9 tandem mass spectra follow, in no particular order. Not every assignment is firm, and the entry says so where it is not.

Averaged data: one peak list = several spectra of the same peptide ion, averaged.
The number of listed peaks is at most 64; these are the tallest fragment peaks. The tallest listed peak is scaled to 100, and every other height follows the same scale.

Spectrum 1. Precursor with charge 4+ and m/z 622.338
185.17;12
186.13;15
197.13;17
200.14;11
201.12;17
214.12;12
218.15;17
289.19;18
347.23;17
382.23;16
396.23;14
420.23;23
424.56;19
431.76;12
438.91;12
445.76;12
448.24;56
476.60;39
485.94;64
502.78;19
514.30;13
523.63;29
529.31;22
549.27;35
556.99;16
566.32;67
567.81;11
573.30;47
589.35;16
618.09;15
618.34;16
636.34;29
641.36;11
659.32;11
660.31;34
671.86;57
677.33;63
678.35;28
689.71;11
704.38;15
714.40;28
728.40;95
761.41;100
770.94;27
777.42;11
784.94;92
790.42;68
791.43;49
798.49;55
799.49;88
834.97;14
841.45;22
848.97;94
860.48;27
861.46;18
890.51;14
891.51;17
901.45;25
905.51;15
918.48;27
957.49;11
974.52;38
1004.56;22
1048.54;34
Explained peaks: 200.14 y2-H2O | 201.12 y2-NH3 | 218.15 y2 | 289.19 y3 | 420.23 y4 | 424.56 b10+++ | 448.24 b11+++ | 485.94 b12+++ | 523.63 b13+++ | 549.27 y5 | 566.32 b14+++ | 567.81 b9++ | 618.09 precursor-NH3++++ | 618.34 precursor-NH3++++ iso1 | 636.34 b10++ | 641.36 b5 | 659.32 y6-H2O | 660.31 y6-NH3 | 671.86 b11++ | 677.33 y6 | 678.35 y6 iso1 | 689.71 b17+++ | 728.40 b12++ | 784.94 b13++ | 790.42 y7 | 791.43 y7 iso1 | 841.45 b7 | 848.97 b14++ | 901.45 y8-NH3 | 905.51 b15++ | 918.48 y8
Ranking: {"LREELAEHRHALLQIQEMAAK": 0.99}
Calculated mass: 2485.3224 Da; Explained intensity: 58%

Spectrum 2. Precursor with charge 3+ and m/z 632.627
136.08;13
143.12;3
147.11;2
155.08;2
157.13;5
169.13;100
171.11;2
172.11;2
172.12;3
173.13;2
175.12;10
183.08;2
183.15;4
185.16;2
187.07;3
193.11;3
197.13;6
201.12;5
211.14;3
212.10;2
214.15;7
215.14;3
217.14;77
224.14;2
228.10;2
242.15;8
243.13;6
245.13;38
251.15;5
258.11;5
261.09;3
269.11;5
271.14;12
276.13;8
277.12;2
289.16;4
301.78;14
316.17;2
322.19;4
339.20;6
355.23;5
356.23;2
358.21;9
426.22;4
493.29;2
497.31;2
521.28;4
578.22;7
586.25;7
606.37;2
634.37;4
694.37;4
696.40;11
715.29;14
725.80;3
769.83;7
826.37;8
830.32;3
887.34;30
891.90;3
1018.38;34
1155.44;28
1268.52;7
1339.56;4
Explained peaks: 175.12 y1 | 217.14 a2 | 245.13 b2 | 251.15 LH internal | 269.11 HM internal | 271.14 AQA internal | 289.16 y2 | 316.17 MLA internal | 322.19 ALH internal | 358.21 b3 | 426.22 y3 | 578.22 y9++ | 586.25 y4 | 715.29 y5 | 725.80 y12-NH3++ | 769.83 y13++ | 826.37 y14++ | 830.32 y6 | 887.34 y7 | 891.90 y15++ | 1018.38 y8 | 1155.44 y9 | 1268.52 y10 | 1339.56 y11
Ranking: {"LMLAQALHMGDEC[Carbamidomethyl]HNR": 0.99}
Calculated mass: 1894.8600 Da; Explained intensity: 55%

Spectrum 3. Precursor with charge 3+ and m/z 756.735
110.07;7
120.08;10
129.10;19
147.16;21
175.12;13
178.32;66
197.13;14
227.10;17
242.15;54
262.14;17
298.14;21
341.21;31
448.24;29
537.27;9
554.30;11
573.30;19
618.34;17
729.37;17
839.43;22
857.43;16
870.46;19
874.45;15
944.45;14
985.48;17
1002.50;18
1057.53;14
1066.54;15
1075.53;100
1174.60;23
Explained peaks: 129.10 y1-H2O | 242.15 b2 | 262.14 y2 | 298.14 PEA internal | 448.24 y4 | 573.30 b5 | 618.34 y6 | 729.37 y7-NH3 | 839.43 y16-H2O++ | 857.43 y8-NH3 | 870.46 b8 | 874.45 y8 | 985.48 y9-NH3 | 1002.50 y9
Ranking: {"LQLAM[Oxidation]PSLPEAVQQQGISVDK": 0.90}
Calculated mass: 2267.1831 Da; Explained intensity: 45%

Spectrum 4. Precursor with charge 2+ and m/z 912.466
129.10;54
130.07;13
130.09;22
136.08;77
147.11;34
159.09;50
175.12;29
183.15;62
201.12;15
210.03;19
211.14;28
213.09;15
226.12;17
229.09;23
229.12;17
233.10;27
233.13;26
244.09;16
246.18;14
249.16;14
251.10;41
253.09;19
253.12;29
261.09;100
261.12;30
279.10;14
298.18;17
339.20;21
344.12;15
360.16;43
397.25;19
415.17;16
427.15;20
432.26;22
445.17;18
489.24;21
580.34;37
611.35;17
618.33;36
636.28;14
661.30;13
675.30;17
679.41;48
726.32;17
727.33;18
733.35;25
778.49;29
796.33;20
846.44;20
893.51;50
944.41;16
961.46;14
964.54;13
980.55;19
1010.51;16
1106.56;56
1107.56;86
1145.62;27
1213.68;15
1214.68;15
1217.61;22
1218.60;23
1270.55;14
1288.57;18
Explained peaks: 136.08 imm Y | 233.10 a2 | 253.12 y2 | 261.09 b2 | 360.16 b3 | 661.30 b6-H2O | 1145.62 y11
Ranking: {"MEVFTAPGKPTVVVDYA": 0.90}
Calculated mass: 1822.9175 Da; Explained intensity: 18%

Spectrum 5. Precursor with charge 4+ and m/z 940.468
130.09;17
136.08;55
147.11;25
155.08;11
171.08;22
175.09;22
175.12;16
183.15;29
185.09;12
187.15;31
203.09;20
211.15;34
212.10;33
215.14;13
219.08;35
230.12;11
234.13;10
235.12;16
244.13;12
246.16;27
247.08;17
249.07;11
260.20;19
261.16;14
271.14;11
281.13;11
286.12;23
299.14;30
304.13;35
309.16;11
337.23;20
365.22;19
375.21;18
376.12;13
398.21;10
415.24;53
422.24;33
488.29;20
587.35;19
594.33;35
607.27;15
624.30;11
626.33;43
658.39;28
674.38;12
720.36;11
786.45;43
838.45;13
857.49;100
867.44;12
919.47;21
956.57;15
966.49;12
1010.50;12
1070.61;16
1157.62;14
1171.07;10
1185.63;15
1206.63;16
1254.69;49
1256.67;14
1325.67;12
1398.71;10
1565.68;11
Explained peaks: 130.09 y1-NH3 | 136.08 imm Y | 147.11 y1 | 175.09 a2 | 203.09 b2 | 260.20 y2 | 286.12 b3-H2O | 304.13 b3 | 674.38 y6 | 1206.63 y11
Ranking: {"MATLNFNATGGDGYPRLDNKPGYVNTGFIDAEVLK": 0.60}

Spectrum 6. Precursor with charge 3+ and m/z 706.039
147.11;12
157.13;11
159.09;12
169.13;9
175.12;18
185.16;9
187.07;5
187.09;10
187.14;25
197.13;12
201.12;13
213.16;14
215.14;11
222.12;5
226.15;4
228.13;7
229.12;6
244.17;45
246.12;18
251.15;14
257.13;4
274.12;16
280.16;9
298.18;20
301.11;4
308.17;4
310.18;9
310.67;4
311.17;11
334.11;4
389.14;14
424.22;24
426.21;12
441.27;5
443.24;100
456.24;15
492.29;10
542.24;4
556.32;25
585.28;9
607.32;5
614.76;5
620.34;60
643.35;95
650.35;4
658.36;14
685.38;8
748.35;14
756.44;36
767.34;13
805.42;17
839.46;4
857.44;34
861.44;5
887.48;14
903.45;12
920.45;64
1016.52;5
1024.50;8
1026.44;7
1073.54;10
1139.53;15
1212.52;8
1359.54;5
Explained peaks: 147.11 y1 | 187.14 a2 | 197.13 b2-H2O | 215.14 b2 | 257.13 ANA internal | 298.18 b3-H2O | 301.11 N[Deamidated]GQ internal | 310.18 y2 | 310.67 y5++ | 311.17 PVN internal | 424.22 y3 | 620.34 y5 | 685.38 b7 | 805.42 y7 | 920.45 y8
Ranking: {"LTTIANALGNNIN[Deamidated]GQPVNYK": 0.90}
Calculated mass: 2115.0960 Da; Explained intensity: 28%

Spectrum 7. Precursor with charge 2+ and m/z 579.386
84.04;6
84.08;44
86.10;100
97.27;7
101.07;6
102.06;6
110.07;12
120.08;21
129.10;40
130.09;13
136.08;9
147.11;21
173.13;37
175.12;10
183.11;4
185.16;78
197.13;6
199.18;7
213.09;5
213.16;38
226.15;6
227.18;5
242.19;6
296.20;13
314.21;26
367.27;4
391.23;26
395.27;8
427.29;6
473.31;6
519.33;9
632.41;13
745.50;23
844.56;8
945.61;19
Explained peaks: 84.08 imm K-NH3 | 86.10 imm L/I | 120.08 imm F | 129.10 y1-H2O | 130.09 y1-NH3 | 147.11 y1 | 185.16 a2 | 199.18 II-CO internal | 213.16 b2 | 226.15 KP internal | 227.18 II internal | 242.19 IK internal | 296.20 b3-H2O | 314.21 b3 | 391.23 y3 | 395.27 b4-H2O | 427.29 TVII internal | 473.31 y8++ | 519.33 y4 | 632.41 y5 | 745.50 y6 | 844.56 y7 | 945.61 y8
Ranking: {"LVTVIIKPFK": 0.99}
Calculated mass: 1156.7584 Da; Explained intensity: 83%

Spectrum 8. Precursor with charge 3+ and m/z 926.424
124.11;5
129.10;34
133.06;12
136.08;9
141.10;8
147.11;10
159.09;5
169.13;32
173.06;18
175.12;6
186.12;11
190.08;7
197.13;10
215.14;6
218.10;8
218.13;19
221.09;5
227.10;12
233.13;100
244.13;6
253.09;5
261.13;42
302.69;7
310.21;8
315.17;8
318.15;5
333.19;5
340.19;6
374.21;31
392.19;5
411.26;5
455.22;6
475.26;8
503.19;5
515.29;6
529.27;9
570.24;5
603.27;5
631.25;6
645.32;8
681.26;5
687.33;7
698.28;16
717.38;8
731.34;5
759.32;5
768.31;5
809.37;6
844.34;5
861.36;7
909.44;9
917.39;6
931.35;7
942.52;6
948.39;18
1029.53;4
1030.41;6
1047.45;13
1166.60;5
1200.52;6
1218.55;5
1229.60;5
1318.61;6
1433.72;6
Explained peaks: 133.06 y1 | 136.08 imm Y | 173.06 y2-NH3 | 186.12 GK internal | 190.08 y2 | 197.13 b2-CH4SO | 215.14 LT internal | 227.10 PE internal | 233.13 a2 | 253.09 HD internal | 261.13 b2 | 310.21 b3-CH4SO | 318.15 y3 | 340.19 PEI internal | 374.21 b3 | 411.26 b4-CH4SO | 455.22 PEID internal | 475.26 b4 | 503.19 SYHD internal | 570.24 PEIDD internal | 681.26 y6-NH3 | 698.28 y6 | 809.37 b15++ | 844.34 y7-NH3 | 861.36 y7 | 931.35 y8-NH3 | 948.39 y8 | 1030.41 y9-NH3 | 1047.45 y9 | 1200.52 y11-NH3 | 1229.60 b11 | 1318.61 y12
Ranking: {"M[Oxidation]ILTDGKPEIDDDTGLVSYHDQQGN": 0.99}
Calculated mass: 2776.2498 Da; Explained intensity: 61%

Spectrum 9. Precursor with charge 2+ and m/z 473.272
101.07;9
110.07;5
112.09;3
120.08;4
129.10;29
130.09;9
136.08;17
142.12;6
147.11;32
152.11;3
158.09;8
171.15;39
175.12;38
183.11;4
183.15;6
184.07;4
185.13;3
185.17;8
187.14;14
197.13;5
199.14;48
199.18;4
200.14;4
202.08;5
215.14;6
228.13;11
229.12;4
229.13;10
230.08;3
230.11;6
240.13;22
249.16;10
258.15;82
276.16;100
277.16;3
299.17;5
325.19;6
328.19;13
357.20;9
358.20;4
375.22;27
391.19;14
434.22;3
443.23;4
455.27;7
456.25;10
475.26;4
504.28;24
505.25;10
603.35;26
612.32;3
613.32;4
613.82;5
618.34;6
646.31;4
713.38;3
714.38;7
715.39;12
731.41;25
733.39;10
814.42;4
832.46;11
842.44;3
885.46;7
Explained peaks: 101.07 imm Q | 112.09 imm R-NH3 | 158.09 y1-NH3 | 175.12 y1 | 187.14 a2 | 197.13 b2-H2O | 215.14 b2 | 325.19 b3-H2O | 357.20 y6-H2O++ | 391.19 y3 | 504.28 y4 | 603.35 y5 | 714.38 y6-NH3 | 731.41 y6 | 832.46 y7
Ranking: {"LTQVLSER": 0.99}
Calculated mass: 944.5291 Da; Explained intensity: 24%

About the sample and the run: The sample was obtained from Escherichia coli. Fragmentation technique: HCD.